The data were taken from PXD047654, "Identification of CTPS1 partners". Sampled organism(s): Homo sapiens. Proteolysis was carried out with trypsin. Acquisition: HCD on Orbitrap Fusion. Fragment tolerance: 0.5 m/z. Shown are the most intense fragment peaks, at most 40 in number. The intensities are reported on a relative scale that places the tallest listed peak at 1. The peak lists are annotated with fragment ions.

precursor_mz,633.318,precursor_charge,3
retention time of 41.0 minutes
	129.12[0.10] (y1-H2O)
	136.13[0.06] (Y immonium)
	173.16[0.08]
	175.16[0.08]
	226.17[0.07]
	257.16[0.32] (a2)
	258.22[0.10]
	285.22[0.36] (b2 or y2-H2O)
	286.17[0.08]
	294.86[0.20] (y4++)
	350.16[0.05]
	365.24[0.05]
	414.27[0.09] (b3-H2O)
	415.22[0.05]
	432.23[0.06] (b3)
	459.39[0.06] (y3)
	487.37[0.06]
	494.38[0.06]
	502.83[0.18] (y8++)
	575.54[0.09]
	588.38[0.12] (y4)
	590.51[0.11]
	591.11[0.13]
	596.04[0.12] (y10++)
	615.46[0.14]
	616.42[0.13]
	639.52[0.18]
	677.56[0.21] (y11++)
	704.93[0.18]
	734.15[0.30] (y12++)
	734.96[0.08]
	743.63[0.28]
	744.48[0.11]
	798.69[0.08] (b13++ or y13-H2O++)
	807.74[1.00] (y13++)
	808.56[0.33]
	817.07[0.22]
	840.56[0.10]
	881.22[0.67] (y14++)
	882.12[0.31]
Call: HFFLYGEFPGDERRK - very high, 99%
Formula: C89H124N24O23; Share of listed intensity explained: 56%; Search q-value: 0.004; Protein match: DNA repair protein XRCC1 (XRCC1, P18887)